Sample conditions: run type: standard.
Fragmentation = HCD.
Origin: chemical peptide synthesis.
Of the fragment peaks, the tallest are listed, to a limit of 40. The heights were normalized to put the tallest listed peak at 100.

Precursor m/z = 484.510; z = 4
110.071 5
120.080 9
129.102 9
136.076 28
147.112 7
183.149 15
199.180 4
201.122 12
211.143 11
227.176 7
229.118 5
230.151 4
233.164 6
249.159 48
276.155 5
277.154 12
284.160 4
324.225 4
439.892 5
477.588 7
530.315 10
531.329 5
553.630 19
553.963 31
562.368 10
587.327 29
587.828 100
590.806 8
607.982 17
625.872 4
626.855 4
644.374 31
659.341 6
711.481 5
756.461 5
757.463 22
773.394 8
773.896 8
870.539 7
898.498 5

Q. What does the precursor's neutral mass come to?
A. It comes to 1934.011 Da, via (m/z − 1.00728) × 4.

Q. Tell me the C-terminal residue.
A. It is arginine (R).

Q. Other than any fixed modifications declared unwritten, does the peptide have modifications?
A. Yes, namely carbamidomethylation on C9.

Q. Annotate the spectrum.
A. y4 at 531.329, y9 2+ at 590.806, y10 2+ +H at 659.341, y10 3+ at 439.892, y11 3+ +I at 477.588, y12 2+ +D at 773.394, y13 3+ +L at 553.630, y14 3+ +Y at 607.982, b2 +LY at 277.154, a2 at 249.159, Imm-H at 110.071, Imm-Y at 136.076, y13 3+ M+1 at 553.963, y12 2+ M+1 at 773.896

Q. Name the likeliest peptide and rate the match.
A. LYLDIHNYC(+57.02)VLDKLR
Estimated probability: 99%
Next best: n/a